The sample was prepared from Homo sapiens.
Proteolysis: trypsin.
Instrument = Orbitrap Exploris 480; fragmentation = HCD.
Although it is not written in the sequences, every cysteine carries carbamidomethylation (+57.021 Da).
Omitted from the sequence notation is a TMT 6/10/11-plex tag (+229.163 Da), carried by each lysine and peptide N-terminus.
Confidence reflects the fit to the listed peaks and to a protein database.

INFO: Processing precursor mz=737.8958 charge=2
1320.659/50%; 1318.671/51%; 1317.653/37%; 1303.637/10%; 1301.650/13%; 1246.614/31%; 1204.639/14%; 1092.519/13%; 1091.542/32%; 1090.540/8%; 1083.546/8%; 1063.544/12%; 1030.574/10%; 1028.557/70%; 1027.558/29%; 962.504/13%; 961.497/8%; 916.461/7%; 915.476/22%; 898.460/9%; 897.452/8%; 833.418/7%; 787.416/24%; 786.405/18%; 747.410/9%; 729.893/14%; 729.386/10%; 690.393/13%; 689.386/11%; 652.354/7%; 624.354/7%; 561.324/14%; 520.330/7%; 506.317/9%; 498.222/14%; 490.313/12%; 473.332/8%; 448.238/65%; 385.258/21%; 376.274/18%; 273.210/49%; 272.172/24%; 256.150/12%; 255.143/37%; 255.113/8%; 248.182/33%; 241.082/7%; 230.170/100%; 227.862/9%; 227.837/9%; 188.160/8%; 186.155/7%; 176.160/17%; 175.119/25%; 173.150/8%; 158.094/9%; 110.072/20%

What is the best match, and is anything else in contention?
W[Dioxidation]LQGSQELPR
Match probability: 0.90

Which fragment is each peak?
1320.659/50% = ?; 1318.671/51% = ?; 1317.653/37% = ?; 1303.637/10% = ?; 1301.650/13% = ?; 1246.614/31% = ?; 1204.639/14% = ?; 1092.519/13% = ?; 1091.542/32% = ?; 1090.540/8% = b7; 1083.546/8% = ?; 1063.544/12% = ?; 1030.574/10% = ?; 1028.557/70% = ?; 1027.558/29% = y9; 962.504/13% = ?; 961.497/8% = b6; 916.461/7% = ?; 915.476/22% = ?; 898.460/9% = y8-NH3 M+1; 897.452/8% = y8-NH3; 833.418/7% = ?; 787.416/24% = ?; 786.405/18% = y7; 747.410/9% = ?; 729.893/14% = ?; 729.386/10% = y6; 690.393/13% = ?; 689.386/11% = b3; 652.354/7% = ?; 624.354/7% = y5-H2O; 561.324/14% = b2; 520.330/7% = ?; 506.317/9% = ?; 498.222/14% = ?; 490.313/12% = ?; 473.332/8% = ?; 448.238/65% = b1; 385.258/21% = y3; 376.274/18% = ?; 273.210/49% = ?; 272.172/24% = y2; 256.150/12% = ?; 255.143/37% = y2-NH3; 255.113/8% = ?; 248.182/33% = ?; 241.082/7% = ?; 230.170/100% = tag ion; 227.862/9% = ?; 227.837/9% = ?; 188.160/8% = ?; 186.155/7% = ?; 176.160/17% = ?; 175.119/25% = y1; 173.150/8% = ?; 158.094/9% = y1-NH3; 110.072/20% = ?

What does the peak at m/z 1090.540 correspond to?
The ion observed at m/z 1090.540 is b7. It represents the first 7 residues (WLQGSQE), charge 1+.